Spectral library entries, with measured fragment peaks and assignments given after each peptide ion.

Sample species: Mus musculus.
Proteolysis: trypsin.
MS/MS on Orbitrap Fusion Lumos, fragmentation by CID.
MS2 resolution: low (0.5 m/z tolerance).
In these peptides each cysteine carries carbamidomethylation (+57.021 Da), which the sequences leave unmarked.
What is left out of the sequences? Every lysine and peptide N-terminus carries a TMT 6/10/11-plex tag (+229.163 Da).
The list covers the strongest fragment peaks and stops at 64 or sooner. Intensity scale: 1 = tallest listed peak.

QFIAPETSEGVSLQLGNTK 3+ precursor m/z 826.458
376.25 = 0.285 y1
477.37 = 0.143 y2
536.75 = 0.141
574.39 = 0.120 y3-17
591.34 = 0.298 y3
607.96 = 0.113 b9-18^2
618.40 = 0.343 b3
630.47 = 0.352
631.41 = 0.317
645.38 = 0.235 b10^2
648.43 = 0.875 y4
649.33 = 0.122 y4 13C
689.51 = 0.608 b4
690.40 = 0.147 b4 13C
694.98 = 0.472 b11^2
713.52 = 0.214
729.45 = 0.192 b12-18^2
738.55 = 0.221 b12^2
743.32 = 0.143
749.96 = 0.192
760.47 = 0.119
761.50 = 0.391 y5
762.51 = 0.125 y5 13C
763.36 = 0.117
769.75 = 0.323
771.96 = 0.184
773.41 = 0.153
775.60 = 0.140
777.80 = 0.139
778.90 = 0.155
786.07 = 0.538 b13-18^2
786.94 = 0.159
790.21 = 0.168
791.26 = 0.211
792.64 = 0.154
793.67 = 0.231
794.59 = 0.463
795.61 = 0.195
799.37 = 0.307
800.12 = 0.177
802.44 = 0.243
803.63 = 0.120
804.61 = 0.203
805.33 = 0.338
806.22 = 0.248
808.48 = 0.425
809.27 = 0.161
810.27 = 0.129
811.36 = 0.129
813.39 = 0.134
814.74 = 0.325
817.56 = 0.217
859.54 = 0.139
871.46 = 0.131
872.59 = 0.119
889.57 = 0.165 y6
915.49 = 0.973 b6 or b15^2
916.13 = 0.753
941.09 = 0.184
944.62 = 0.121
1028.54 = 0.136
1051.72 = 1.000 b18^2
1089.44 = 0.128
1388.74 = 0.255 b11
Match probability: 99%

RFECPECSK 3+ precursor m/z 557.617
230.15 = 0.049
317.70 = 0.053
330.64 = 0.028
331.75 = 0.064
369.87 = 0.025
376.29 = 0.097 y1
397.91 = 0.079
408.09 = 0.024
411.95 = 0.066
425.39 = 0.032 y5^2
429.04 = 0.024
463.31 = 0.065 y2
464.24 = 0.034
468.30 = 0.037
499.32 = 0.041
504.17 = 0.050
505.68 = 0.033
506.69 = 0.024
511.03 = 0.056
511.95 = 0.034
517.43 = 0.026
524.85 = 0.166 b6^2
526.06 = 1.000
527.45 = 0.032
528.19 = 0.035
529.74 = 0.026
530.72 = 0.101
534.24 = 0.026
535.13 = 0.025
536.11 = 0.038
536.87 = 0.086
538.86 = 0.043
539.96 = 0.040
540.92 = 0.024
541.95 = 0.072
544.09 = 0.023
544.90 = 0.024
546.22 = 0.068
547.69 = 0.044
548.59 = 0.054
549.31 = 0.048
552.06 = 0.061
591.39 = 0.025
605.24 = 0.042
623.31 = 0.143 y3
624.26 = 0.055 y3 13C
645.32 = 0.030
649.07 = 0.036
657.83 = 0.037
662.41 = 0.027 b3
704.68 = 0.027
721.69 = 0.030
749.51 = 0.043
757.17 = 0.175
757.99 = 0.189
759.06 = 0.232
759.91 = 0.027
788.41 = 0.036
805.38 = 0.051
806.32 = 0.030
849.45 = 0.057 y5
850.49 = 0.034 y5 13C
957.47 = 0.026
1009.44 = 0.024 y6
Match probability: 99%